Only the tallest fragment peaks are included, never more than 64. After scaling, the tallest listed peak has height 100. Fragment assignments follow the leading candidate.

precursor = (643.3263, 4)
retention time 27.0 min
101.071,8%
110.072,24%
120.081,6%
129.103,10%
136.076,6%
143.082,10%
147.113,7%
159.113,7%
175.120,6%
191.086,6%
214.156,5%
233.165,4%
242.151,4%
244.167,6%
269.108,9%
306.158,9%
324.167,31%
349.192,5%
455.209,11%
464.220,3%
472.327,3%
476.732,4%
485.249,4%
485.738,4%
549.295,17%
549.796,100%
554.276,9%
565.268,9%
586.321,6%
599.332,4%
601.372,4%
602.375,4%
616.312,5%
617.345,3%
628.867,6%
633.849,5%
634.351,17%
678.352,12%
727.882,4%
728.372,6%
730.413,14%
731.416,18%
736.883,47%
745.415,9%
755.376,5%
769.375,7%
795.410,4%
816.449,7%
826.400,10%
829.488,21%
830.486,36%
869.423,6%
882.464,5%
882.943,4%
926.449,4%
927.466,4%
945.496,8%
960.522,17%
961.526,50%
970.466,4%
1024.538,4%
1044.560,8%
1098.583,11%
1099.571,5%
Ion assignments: 147.113 (y(1) +K), 349.192 (y(3) +AM), 464.220 (y(4) +D), 565.268 (y(5) +T), 678.352 (y(6) +L), 736.883 (y(14)^2+), 755.376 (b(6)), 869.423 (b(7) +N), 970.466 (b(8) +T), 485.738 (b(8)^2+), 826.400 (b(15)^2+), 882.943 (b(16)^2+ +I), 129.103 (y(1)-H2O), 727.882 (y(14)-H2O^2+), 728.372 (y(14)-NH3^2+), 476.732 (b(8)-H2O^2+), 233.165 (a(2)), 101.071 (imm Q), 110.072 (imm H), 120.081 (imm F)
Putative peptide: IFDHLENTQPGRGGEIQLTDAMK (prob. 0.99)
PTMs: none | Elemental formula: C110H176N32O37S | Calculated monoisotopic mass: 2569.2595 Da | Matched intensity: 26% | Cleavages seen: 11 of 22 | Source protein: UTP--glucose-1-phosphate uridylyltransferase (MMP1091, Q6LYA0) | Precursor neutral mass: 2569.276 Da | Order not shown by the fragments: I1-E6, P10-E15, A21-M22
Apparently also in the isolation window: SVHMVEEILAR/2 at m/z 642.35, with 175.120 (y(1)), 324.167 (b(3)), 455.209 (b(4)), 472.327 (y(4)), 554.276 (b(5)), 601.372 (y(5)), 730.413 (y(6)), 829.488 (y(7)), 960.522 (y(8))

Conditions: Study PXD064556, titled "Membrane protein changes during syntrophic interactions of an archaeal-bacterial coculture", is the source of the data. Organisms in this study: Nitratidesulfovibrio vulgaris str. Hildenborough and Methanococcus maripaludis S2. The sample: material: whole cells; medium: CCMA medium, anaerobic, 37 °C; time: stationary phase. Proteolytic enzyme: trypsin. Run on Orbitrap Exploris 480, fragmented with HCD.